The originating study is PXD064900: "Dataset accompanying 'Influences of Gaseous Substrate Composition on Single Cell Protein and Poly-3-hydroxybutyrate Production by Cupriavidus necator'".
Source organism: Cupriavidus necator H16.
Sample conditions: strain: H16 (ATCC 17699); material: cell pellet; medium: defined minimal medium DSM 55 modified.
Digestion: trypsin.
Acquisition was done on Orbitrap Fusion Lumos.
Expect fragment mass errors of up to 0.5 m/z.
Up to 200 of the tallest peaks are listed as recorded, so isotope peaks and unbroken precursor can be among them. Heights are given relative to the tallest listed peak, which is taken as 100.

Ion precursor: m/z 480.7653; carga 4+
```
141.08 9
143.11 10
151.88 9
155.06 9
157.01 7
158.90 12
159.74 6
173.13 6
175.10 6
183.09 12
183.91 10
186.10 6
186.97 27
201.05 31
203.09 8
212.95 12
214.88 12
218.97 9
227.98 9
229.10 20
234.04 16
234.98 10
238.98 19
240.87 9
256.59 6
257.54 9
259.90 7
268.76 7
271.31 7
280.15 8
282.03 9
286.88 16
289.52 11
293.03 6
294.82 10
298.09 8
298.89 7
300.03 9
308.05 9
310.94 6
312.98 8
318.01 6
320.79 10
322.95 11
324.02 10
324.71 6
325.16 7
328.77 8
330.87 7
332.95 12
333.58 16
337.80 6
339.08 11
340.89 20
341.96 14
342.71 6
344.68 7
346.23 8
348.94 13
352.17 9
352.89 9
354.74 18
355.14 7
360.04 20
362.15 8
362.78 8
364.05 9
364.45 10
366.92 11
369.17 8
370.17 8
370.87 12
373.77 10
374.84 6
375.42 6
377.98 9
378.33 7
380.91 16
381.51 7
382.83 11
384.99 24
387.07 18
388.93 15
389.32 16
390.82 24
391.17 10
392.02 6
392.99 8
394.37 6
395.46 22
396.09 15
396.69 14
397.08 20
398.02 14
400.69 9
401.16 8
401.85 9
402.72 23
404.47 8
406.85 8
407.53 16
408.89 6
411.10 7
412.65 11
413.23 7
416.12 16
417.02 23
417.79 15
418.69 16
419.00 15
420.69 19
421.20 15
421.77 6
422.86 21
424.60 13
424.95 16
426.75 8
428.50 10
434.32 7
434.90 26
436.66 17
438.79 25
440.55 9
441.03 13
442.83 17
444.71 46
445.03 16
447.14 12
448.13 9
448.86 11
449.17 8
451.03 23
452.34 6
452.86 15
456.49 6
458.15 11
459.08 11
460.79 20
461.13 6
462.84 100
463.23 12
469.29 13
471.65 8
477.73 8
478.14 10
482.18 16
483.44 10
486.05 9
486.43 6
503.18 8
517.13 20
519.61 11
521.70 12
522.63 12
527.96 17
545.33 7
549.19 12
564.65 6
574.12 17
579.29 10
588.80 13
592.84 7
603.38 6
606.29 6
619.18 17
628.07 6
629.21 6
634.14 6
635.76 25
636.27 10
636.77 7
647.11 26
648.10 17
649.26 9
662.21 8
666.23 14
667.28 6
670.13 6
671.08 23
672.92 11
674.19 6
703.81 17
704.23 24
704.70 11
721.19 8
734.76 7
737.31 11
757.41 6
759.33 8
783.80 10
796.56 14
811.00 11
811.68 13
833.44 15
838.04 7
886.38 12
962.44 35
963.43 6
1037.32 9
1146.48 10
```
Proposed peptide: ADLDVIM(ox)IAPKAPGHTVR, 0.99
Elemental formula: C84H142N24O25S
Monoisotopic mass: 1919.0299 Da
Share of listed intensity explained: 8%
Bonds covered: 8 of 17
From protein: Ketol-acid reductoisomerase (NADP(+)) (ilvC, Q0KCU2)
Species: Cupriavidus necator
Peak assignments: 175.10 y1 +R; 666.23 y6; 737.31 y7 +A; 962.44 y9 +PK; 574.12 y11++ +IA; 811.00 y15++; 186.97 b2 +AD; 300.03 b3 +L; 444.71 b8++; 667.28 y6 isotope; 963.43 y9 isotope